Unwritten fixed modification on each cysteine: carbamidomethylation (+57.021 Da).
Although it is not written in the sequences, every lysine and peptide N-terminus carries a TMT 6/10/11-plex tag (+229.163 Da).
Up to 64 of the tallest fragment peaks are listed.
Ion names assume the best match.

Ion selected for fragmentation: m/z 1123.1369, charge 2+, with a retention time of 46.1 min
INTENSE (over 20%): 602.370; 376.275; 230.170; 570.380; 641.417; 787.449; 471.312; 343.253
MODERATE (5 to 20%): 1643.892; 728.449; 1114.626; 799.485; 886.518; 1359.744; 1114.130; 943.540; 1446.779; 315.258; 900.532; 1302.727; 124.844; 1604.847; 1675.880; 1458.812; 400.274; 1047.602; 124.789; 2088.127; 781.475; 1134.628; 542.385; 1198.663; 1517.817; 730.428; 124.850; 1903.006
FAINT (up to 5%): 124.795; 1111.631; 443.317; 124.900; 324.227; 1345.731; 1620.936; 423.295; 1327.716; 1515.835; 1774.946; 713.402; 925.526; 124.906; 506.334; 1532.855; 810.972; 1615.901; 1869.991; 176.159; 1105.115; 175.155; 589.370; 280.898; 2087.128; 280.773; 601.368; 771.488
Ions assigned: 376.275 = y1 | 602.370 = y3 | 730.428 = y4 | 787.449 = y5 | 900.532 = y6 | 1047.602 = y7 | 1134.628 = y8 | 1302.727 = y10 | 1359.744 = y11 | 1446.779 = y12 | 1517.817 = y13 | 1604.847 = y14 | 1675.880 = y15 | 1774.946 = y16 | 1903.006 = y18 | 343.253 = b1 | 400.274 = b2 | 471.312 = b3 | 570.380 = b4 | 641.417 = b5 | 728.449 = b6 | 799.485 = b7 | 886.518 = b8 | 943.540 = b9 | 1111.631 = b11 | 1198.663 = b12 | 1345.731 = b13 | 1458.812 = b14 | 1515.835 = b15 | 1643.892 = b16 | 1869.991 = b18 | 713.402 = y4-NH3 | 781.475 = b7-H2O | 925.526 = b9-H2O | 1327.716 = b13-H2O | 315.258 = a1 | 443.317 = a3 | 542.385 = a4 | 771.488 = a7 | 1615.901 = a16 | 1114.130 = precursor-H2O++ | 1114.626 = precursor-NH3++ | 230.170 = whole tag
Best candidate: IGAVASASGPASFLGQPEK (firm)
Precursor error: +3.2 ppm
Backbone bonds with an ion: 16 of 18
Neutral mass: 2244.259 Da
Order not shown by the fragments: P10-A11, P17-E18

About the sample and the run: The origin of the sample is Oceanidesulfovibrio marinus. Sample conditions: run type: fraction series; strain: CS1; material: cells. Proteins were digested with trypsin. Tandem mass spectra were obtained on Q Exactive Plus by means of HCD fragmentation.